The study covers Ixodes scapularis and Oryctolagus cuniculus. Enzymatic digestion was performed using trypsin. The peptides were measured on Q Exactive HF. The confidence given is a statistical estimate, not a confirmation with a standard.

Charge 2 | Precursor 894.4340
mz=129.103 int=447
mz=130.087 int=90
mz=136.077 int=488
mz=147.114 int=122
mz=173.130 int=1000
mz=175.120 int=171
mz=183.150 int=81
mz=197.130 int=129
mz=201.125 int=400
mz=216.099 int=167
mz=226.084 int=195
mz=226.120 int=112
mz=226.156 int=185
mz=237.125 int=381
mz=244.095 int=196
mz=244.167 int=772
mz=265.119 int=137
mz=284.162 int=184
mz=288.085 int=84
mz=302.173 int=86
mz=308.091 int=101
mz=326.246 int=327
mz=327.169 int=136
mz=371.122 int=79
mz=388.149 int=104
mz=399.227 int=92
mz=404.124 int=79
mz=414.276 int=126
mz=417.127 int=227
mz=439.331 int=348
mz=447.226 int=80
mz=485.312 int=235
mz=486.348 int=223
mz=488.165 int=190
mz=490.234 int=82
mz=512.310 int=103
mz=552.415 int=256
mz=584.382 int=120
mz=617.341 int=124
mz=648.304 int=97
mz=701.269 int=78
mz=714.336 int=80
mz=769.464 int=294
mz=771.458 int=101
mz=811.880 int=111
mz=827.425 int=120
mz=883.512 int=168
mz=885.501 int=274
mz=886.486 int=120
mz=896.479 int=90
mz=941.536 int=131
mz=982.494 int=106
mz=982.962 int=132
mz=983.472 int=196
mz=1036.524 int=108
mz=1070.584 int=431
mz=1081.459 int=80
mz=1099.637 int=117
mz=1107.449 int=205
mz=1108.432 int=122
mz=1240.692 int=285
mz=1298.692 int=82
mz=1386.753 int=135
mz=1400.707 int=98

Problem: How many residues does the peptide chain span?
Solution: The peptide has 17 residues.

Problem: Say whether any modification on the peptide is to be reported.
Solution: Yes. Modification(s): carbamidomethylation on C5.

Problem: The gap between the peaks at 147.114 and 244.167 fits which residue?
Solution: The spacing of 97.053 matches proline (P), whose residue mass is 97.053.

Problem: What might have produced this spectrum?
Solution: GSNEC[Carbamidomethyl]GIEEDIVAGIPK
Certainty: 99%

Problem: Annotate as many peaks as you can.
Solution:
ion	m/z
y1 +K	147.114
y2 +P	244.167
y4 +GI	414.276
y5 +A	485.312
y6 +V	584.382
y9 +EDI	941.536
y10 +E	1070.584
y12 +GI	1240.692
y13 +C[Carbamidomethyl]	1400.707
b4	388.149
y1-18	129.103
y1-17	130.087
y2-18	226.156
b4-17	371.122
b7-17	701.269
int(DIVA)	399.227
int(NEC[Carbamidomethyl])	404.124

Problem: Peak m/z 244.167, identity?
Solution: The peak at m/z 244.167 belongs to y2, i.e. the last 2 residues (PK), charge 1+.

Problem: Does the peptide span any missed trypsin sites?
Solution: Missed sites: 0.

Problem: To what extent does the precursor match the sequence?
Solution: That is an error of +7.1 ppm, since the calculated m/z is 894.4276.